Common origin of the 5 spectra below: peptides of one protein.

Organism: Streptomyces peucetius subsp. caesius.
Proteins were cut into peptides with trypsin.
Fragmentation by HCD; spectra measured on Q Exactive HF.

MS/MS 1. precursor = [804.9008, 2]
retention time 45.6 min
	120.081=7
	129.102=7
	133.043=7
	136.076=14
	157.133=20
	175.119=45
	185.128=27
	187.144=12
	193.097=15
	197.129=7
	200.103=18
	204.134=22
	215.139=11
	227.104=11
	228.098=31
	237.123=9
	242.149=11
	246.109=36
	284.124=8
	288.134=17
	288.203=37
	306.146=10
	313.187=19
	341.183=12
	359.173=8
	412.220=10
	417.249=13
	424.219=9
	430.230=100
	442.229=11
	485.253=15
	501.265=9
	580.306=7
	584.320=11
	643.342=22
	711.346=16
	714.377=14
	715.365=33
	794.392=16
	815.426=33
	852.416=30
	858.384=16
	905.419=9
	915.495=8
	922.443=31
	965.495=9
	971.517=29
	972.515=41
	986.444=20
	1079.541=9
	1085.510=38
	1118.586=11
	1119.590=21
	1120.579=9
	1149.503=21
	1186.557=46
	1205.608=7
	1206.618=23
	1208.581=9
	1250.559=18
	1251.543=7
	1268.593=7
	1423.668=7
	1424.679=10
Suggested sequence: IATDENLHMVFYR
Certainty: high, 99%
Fragment annotation: y1 = 175.12; y5 = 715.37; y6 = 852.42; b2 = 185.13; a2 = 157.13; y3 = 485.25; Y immonium = 136.08; y4 = 584.32; y11 = 1424.68; y8 = 1079.54; y9 = 1208.58; y7 = 965.50; F immonium = 120.08
Probably mixed in: SGTLTYQMM[Oxidation]YELR (2+), giving b3 = 246.11; y2 = 288.20; y3 = 417.25; y4 = 580.31; y6 = 858.38; y7 = 986.44; y8 = 1149.50; y9 = 1250.56

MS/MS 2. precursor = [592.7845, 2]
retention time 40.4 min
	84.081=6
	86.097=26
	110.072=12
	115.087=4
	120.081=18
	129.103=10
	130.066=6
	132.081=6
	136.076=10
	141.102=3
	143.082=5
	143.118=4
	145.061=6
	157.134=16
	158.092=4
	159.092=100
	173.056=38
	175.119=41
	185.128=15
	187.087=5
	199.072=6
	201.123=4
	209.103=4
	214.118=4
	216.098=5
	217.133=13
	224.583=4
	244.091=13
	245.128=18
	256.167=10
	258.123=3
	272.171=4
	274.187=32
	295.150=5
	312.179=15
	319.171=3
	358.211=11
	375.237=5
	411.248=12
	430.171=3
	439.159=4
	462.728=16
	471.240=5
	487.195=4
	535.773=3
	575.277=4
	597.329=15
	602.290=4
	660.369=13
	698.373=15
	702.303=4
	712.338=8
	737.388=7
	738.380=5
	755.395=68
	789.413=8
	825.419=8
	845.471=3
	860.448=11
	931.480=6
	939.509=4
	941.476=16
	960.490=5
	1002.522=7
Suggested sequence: DGAWGTWVHR
Certainty: high, 99%
Fragment annotation: W immonium = 159.09; y6 = 755.40; y1 = 175.12; b2 = 173.06; y7 = 941.48; y7-NH3^2+ = 462.73; y2 = 312.18; y4 = 597.33; y5 = 698.37; b3 = 244.09; y3 = 411.25; H immonium = 110.07; y6-H2O = 737.39; a2 = 145.06; y2-NH3 = 295.15; y7^2+ = 471.24; a3 = 216.10; b5 = 487.20; y1-NH3 = 158.09; int(AW) = 258.12; b4 = 430.17

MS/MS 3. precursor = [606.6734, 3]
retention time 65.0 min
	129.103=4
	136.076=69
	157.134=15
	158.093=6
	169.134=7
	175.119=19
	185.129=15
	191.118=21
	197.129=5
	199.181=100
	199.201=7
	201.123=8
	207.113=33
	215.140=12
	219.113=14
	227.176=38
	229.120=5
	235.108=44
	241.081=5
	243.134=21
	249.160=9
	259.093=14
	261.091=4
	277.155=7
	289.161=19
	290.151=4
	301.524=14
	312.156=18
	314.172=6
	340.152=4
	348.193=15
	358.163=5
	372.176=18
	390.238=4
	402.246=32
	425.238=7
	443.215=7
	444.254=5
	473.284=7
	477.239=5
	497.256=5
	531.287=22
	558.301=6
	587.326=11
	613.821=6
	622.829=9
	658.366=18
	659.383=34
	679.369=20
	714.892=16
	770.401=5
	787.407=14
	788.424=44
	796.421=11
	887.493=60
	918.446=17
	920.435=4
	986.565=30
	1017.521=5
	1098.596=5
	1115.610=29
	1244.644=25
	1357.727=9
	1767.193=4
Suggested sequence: LLYALEEVVEKELNR
Certainty: high, 99%
Fragment annotation: a2 = 199.18; Y immonium = 136.08; y7 = 887.49; int(YA) = 235.11; y6 = 788.42; b2 = 227.18; y5 = 659.38; int(YA-CO) = 207.11; y3 = 402.25; y8 = 986.57; y9 = 1115.61; y10 = 1244.64; y4 = 531.29; int(LE) = 243.13; y11^2+ = 679.37; y1 = 175.12; y2 = 289.16; int(LEE) = 372.18; y12^2+ = 714.89; int(AL-CO) = 157.13; int(AL) = 185.13; int(LYA) = 348.19; int(EE) = 259.09; y13-H2O^2+ = 787.41; int(LE-CO) = 215.14; y13^2+ = 796.42; y11 = 1357.73; y10^2+ = 622.83; int(LY-CO) = 249.16; int(EV-CO) = 201.12; int(ALEE) = 443.22; int(LY) = 277.16; int(ALE) = 314.17; y1-NH3 = 158.09; y10-H2O^2+ = 613.82; y9^2+ = 558.30; int(EEV) = 358.16; int(EE-H2O) = 241.08; y7^2+ = 444.25; int(EV) = 229.12; b3 = 390.24; int(EEV-H2O) = 340.15

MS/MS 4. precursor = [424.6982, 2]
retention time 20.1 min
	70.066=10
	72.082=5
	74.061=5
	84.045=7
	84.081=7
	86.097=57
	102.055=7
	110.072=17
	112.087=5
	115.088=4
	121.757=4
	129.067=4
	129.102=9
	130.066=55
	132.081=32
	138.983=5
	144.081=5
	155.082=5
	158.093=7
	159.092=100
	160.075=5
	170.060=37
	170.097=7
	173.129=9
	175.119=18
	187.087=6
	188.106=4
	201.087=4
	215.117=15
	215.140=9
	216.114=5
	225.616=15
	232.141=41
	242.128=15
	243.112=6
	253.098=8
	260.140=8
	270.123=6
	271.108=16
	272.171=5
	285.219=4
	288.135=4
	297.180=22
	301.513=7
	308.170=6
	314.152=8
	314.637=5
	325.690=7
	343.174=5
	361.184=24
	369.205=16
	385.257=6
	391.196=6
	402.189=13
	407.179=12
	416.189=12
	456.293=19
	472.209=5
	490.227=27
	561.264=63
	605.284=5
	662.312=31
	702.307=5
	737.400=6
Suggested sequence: WTAEEGR
Certainty: high, 99%
Fragment annotation: W immonium = 159.09; y5 = 561.26; y2 = 232.14; y6 = 662.31; y4 = 490.23; y3 = 361.18; y1 = 175.12; y2-NH3 = 215.12; parent-NH3^2+ = 416.19; a2 = 260.14; E immonium = 102.06; y1-NH3 = 158.09; E-H2O immonium = 84.05; b2-H2O = 270.12; T immonium = 74.06; y3-H2O = 343.17; R-NH3 immonium = 112.09; b2 = 288.14; int(AE) = 201.09

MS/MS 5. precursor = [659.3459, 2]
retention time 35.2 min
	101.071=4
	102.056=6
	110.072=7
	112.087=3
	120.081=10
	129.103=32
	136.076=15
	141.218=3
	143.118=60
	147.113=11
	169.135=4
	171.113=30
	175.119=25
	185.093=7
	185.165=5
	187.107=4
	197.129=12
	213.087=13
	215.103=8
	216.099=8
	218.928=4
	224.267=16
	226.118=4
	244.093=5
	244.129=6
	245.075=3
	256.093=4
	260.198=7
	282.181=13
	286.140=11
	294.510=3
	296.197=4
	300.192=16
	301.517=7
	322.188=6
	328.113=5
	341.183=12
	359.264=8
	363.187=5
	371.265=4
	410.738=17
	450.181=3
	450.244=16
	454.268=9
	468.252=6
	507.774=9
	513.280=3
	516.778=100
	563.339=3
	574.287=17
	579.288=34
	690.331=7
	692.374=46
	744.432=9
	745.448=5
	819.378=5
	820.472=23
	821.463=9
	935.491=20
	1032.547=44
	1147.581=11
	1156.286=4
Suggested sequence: AVDPDKLEQFR
Certainty: high, 99%
Fragment annotation: y8^2+ = 516.78; a2 = 143.12; y5 = 692.37; y8 = 1032.55; y4 = 579.29; b2 = 171.11; y1 = 175.12; y6 = 820.47; y7 = 935.49; y6^2+ = 410.74; y9^2+ = 574.29; y3 = 450.24; int(DP) = 213.09; int(PDK) = 341.18; b3 = 286.14; y9 = 1147.58; F immonium = 120.08; y8-H2O^2+ = 507.77; int(PDKL) = 454.27; int(VD) = 215.10; int(DP-CO) = 185.09; int(DK) = 244.13; E immonium = 102.06; y2 = 322.19; y7^2+ = 468.25; int(DPD) = 328.11; int(VD-CO) = 187.11; Q immonium = 101.07; R-NH3 immonium = 112.09

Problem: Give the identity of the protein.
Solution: Acyl-ACP desaturase (OGH68_32470, A0ABY6III7).

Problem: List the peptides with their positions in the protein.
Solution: LLYALEEVVEKELNR (19-33), DGAWGTWVHR (104-113), WTAEEGR (114-120), AVDPDKLEQFR (134-144), IATDENLHMVFYR (197-209).

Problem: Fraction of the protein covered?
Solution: The coverage comes to 56 of 325 residues, or 17%.